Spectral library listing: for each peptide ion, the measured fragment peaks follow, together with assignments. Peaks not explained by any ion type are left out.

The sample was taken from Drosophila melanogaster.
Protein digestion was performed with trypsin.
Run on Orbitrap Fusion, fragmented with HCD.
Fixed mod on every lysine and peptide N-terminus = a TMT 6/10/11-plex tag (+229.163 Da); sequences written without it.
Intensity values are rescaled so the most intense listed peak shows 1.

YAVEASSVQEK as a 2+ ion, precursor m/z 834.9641
171.11   0.010 [internal AV]
230.17   1.000 [intact tag]
300.16   0.023 [internal AVE]
365.24   0.222 [a1]
371.19   0.013 [internal AVEA]
376.28   0.386 [y1]
393.23   0.440 [b1]
436.28   0.130 [a2]
464.27   0.585 [b2]
487.31   0.025 [y2-H2O]
505.32   0.228 [y2]
535.34   0.097 [a3]
563.34   0.346 [b3]
615.37   0.027 [y3-H2O]
616.35   0.063 [y3-NH3]
633.38   0.306 [y3]
664.39   0.079 [a4]
692.38   0.455 [b4]
732.45   0.118 [y4]
735.42   0.031 [a5]
763.42   0.248 [b5]
801.47   0.013 [y5-H2O]
819.48   0.172 [y5]
822.46   0.027 [a6]
825.96   0.067 [p-H2O++]
832.44   0.034 [b6-H2O]
850.45   0.180 [b6]
888.50   0.017 [y6-H2O]
906.51   0.225 [y6]
909.49   0.042 [a7]
919.47   0.147 [b7-H2O]
937.48   0.183 [b7]
959.54   0.017 [y7-H2O]
977.55   0.238 [y7]
1008.56   0.036 [a8]
1018.54   0.117 [b8-H2O]
1036.55   0.090 [b8]
1088.58   0.040 [y8-H2O]
1106.59   0.218 [y8]
1136.61   0.014 [a9]
1164.61   0.099 [b9]
1205.66   0.137 [y9]
1258.68   0.014 [y10-H2O]
1265.66   0.012 [a10]
1276.69   0.152 [y10]
1293.65   0.067 [b10]
Match confidence: very high, 99%

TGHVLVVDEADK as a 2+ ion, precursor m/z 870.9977
195.09   0.066 [internal GH]
209.14   0.033 [internal HV-CO]
213.16   0.028 [internal VL]
230.17   0.969 [intact tag]
237.13   0.034 [internal HV]
294.16   0.089 [internal GHV]
303.22   0.096 [a1]
331.22   0.191 [b1]
350.22   0.018 [internal HVL]
359.25   0.020 [y1-NH3]
360.24   0.039 [a2]
370.23   0.021 [b2-H2O]
376.28   1.000 [y1]
388.24   0.284 [b2]
407.24   0.054 [internal GHVL]
449.29   0.020 [internal HVLV]
473.29   0.015 [y2-H2O]
474.28   0.021 [y2-NH3]
491.30   0.180 [y2]
497.30   0.430 [a3]
507.29   0.016 [b3-H2O]
525.30   1.000 [b3]
562.34   0.241 [y3]
596.37   0.322 [a4]
606.36   0.023 [b4-H2O]
624.37   0.841 [b4]
673.37   0.082 [y4-H2O]
691.38   0.463 [y4]
709.46   0.103 [a5]
719.44   0.018 [b5-H2O]
737.45   0.745 [b5]
789.38   0.016 [y5-NH3]
806.41   0.325 [y5]
808.52   0.121 [a6]
836.52   0.464 [b6]
861.99   0.057 [p-H2O++]
905.48   0.430 [y6]
907.59   0.022 [a7]
935.59   0.192 [b7]
1004.55   0.303 [y7]
1050.61   0.307 [b8]
1099.62   0.021 [y8-H2O]
1117.63   0.436 [y8]
1151.66   0.021 [a9]
1179.66   0.088 [b9]
1216.70   0.177 [y9]
1250.69   0.038 [b10]
1353.76   0.033 [y10]
1365.72   0.159 [b11]
1410.78   0.055 [y11]
Match confidence: very high, 99%